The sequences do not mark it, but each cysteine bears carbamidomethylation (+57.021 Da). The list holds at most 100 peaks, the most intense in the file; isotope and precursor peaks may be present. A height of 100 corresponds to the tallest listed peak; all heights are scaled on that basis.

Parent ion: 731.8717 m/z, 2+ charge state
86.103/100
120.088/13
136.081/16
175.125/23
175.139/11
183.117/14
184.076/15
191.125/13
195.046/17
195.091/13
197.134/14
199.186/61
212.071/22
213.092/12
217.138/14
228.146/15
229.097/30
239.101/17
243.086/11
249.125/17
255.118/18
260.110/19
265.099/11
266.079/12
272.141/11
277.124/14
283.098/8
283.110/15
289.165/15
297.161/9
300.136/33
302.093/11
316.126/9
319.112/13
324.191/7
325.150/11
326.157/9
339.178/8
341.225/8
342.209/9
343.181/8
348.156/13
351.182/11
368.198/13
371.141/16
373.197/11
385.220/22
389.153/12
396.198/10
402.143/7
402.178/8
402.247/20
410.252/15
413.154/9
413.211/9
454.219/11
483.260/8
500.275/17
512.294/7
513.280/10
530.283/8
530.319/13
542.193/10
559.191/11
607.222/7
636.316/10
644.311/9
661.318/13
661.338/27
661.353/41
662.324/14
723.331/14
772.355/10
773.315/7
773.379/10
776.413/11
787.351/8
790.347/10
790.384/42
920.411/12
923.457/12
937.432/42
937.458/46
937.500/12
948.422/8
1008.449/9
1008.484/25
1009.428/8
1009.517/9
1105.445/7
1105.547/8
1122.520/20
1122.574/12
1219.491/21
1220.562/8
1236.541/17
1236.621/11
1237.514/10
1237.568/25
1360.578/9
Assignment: ILNNAFEMQLNR
Probability correct: 99%
Residues the ladder does not order: none
Assignments:
ion	m/z
y1	175.125
a2	199.186
y2-NH3	272.141
y2	289.165
int. NNA	300.136
b3-NH3	324.191
b3	341.225
int. AFE	348.156
int. EMQ-H2O	371.141
int. MQL	373.197
y3-NH3	385.220
int. EMQ	389.153
y3	402.247
int. LNNA	413.211
y4-H2O	512.294
y4-NH3	513.280
y4	530.319
y5-NH3	644.311
y5	661.338
y6-H2O	772.355
y6-NH3	773.379
y6	790.384
y7-NH3	920.411
y7	937.458
y8	1008.484
y9-NH3	1105.547
y9	1122.520
y10	1236.541

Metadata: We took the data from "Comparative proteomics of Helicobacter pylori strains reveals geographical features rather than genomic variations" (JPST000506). Conditions of this sample: organism: Helicobacter pylori. Protease used: trypsin.